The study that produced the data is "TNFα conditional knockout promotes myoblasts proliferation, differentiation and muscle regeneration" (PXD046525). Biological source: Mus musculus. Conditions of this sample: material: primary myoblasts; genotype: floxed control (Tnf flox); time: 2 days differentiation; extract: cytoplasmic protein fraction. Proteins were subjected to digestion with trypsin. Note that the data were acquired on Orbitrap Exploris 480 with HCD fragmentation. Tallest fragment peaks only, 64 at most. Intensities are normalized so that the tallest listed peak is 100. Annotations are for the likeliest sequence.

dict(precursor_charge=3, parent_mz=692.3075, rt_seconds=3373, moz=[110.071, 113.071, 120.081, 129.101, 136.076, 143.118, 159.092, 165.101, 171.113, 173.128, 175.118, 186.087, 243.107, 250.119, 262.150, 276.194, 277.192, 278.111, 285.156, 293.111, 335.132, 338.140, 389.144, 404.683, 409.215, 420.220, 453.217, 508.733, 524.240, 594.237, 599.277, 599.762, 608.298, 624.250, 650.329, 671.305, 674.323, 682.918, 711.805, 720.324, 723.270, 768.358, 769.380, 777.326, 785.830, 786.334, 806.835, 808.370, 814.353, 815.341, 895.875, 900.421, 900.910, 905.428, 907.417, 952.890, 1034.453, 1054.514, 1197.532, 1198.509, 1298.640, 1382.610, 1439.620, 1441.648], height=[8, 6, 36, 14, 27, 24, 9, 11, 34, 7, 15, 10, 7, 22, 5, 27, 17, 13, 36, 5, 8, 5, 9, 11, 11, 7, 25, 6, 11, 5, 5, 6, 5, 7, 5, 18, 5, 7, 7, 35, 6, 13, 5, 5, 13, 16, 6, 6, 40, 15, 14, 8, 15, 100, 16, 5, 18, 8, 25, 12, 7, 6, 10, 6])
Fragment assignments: [(110.071, "immonium H"), (120.081, "immonium F"), (136.076, "immonium Y"), (143.118, "a2"), (171.113, "b2"), (175.118, "y1"), (186.087, "internal AN"), (243.107, "internal GGQ"), (250.119, "internal NY-CO"), (262.150, "y2"), (278.111, "internal NY"), (285.156, "b3"), (293.111, "internal YE"), (335.132, "internal NYG"), (404.683, "y6++"), (409.215, "y3"), (453.217, "y7++"), (508.733, "y8-H2O++"), (524.240, "y4"), (599.277, "y9++"), (671.305, "y5"), (711.805, "y12-NH3++"), (720.324, "y12++"), (777.326, "y13-NH3++"), (785.830, "y13++"), (786.334, "y13++ isotope"), (808.370, "y6"), (814.353, "y14++"), (895.875, "y15++"), (905.428, "y7"), (952.890, "y16++"), (1034.453, "y8"), (1197.532, "y9"), (1382.610, "y11"), (1439.620, "y12")]
Proposed peptide: VANYGMGGQYEPHFDFSR [high]
PTMs: none; Theoretical neutral mass: 2073.9003 Da; Precursor mass error: +0.2 ppm; Explained intensity: 70%; Cleavages seen: 15 of 17; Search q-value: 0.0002; From protein: Prolyl 4-hydroxylase subunit alpha-2 (P4ha2, Q60716); Protein positions: 420-437; Organism: Mus musculus; Neutral mass: 2073.901 Da; Peptide ends: one end was not made by the enzyme